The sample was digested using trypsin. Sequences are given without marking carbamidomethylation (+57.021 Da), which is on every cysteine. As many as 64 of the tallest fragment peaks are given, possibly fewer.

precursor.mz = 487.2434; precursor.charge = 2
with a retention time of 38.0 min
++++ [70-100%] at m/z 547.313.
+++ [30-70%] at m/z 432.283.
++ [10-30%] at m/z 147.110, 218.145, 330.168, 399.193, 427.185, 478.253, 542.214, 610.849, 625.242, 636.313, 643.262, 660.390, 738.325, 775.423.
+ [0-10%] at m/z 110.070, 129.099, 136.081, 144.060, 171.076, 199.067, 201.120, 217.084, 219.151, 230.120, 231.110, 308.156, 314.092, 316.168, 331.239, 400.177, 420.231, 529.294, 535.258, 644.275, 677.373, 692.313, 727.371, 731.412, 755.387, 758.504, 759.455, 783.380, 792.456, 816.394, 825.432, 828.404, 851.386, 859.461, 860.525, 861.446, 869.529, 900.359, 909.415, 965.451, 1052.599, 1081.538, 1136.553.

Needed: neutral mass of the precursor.
Result 972.472 Da; calc: (m/z − 1.00728) × 2.

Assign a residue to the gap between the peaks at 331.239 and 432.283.
The spacing of 101.044 matches threonine (T), whose residue mass is 101.048.

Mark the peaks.
y1 +K 147.110
y3 +LA 331.239
y4 +T 432.283
y5 +D 547.313
y6 +L 660.390
y7 +D 775.423
b4 427.185
b5 +D 542.214
b6 +T 643.262
y2-NH3 201.120
y5-H2O 529.294
b6-H2O 625.242
b7-H2O 738.325
a2 171.076
a4 399.193
internal DT 217.084
internal LDT 330.168

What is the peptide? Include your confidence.
(pyro)-QSDLDTLAK
Estimated probability: 0.99

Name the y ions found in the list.
y1, y3, y4, y5, y6 and y7.

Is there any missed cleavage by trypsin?
No missed cleavages.

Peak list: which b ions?
b4, b5 and b6.